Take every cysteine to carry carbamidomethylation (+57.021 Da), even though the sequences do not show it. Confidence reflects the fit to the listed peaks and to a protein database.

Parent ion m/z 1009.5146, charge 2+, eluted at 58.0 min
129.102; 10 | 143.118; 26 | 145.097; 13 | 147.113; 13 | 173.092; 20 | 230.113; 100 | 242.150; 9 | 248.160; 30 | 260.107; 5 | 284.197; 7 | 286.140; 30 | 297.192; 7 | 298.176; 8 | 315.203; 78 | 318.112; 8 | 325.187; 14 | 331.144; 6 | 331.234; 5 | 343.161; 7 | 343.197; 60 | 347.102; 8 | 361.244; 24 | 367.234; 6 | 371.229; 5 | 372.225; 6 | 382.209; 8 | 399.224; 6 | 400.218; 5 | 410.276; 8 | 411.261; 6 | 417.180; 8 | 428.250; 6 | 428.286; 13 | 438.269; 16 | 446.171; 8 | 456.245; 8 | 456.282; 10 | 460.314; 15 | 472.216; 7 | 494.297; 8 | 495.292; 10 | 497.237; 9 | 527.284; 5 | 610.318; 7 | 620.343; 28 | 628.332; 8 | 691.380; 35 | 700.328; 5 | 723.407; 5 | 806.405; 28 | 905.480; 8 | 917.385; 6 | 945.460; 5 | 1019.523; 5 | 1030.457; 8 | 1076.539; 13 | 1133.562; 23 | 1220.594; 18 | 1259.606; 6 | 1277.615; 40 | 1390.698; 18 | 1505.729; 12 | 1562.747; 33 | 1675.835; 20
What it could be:
- TAGILGDLGSGGNVDACVITK | 99%
Elemental formula: C84H144N24O31S; Precursor error: -0.2 ppm; Protein: Proteasome subunit beta type-10 (PSMB10, P40306); Residues: 199-219; Protein's organism: Homo sapiens; Measured neutral mass: 2017.015 Da; Stretches of unproven order: T1-A2
Annotation: 230.113 b3, 315.203 a4, 343.197 b4, 1277.615 y13, 691.380 y6, 1562.747 y16, 286.140 internal LGD, 248.160 y2, 806.405 y7, 620.343 y5, 361.244 y3, 1133.562 y11, 173.092 b2, 1675.835 y17, 1390.698 y14, 1220.594 y12, 438.269 b5-H2O, 460.314 y4, 325.187 b4-H2O, 147.113 y1, 145.097 a2, 428.286 a5, 1076.539 y10, 1505.729 y15, 456.282 b5, 129.102 y1-H2O, 495.292 b6-H2O, 242.150 internal AGI, 628.332 b7, 905.480 y8, 446.171 internal VDAC, 347.102 internal DAC, 610.318 b7-H2O, 284.197 internal GIL, 343.161 internal GDLG, 399.224 internal ILGD, 1259.606 y13-H2O, 331.144 internal ACV, 1019.523 y9, 260.107 internal CV, 723.407 b8-H2O

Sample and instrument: The sample was prepared from Homo sapiens. The sample: clinical group: histologically normal; time: adult; material: CD4+ T cells; extract: basic reversed-phase peptide fractionation; method: basic reversed-phase fractionation, LTQ Orbitrap Elite; fraction: 24. The spectra were recorded with HCD fragmentation.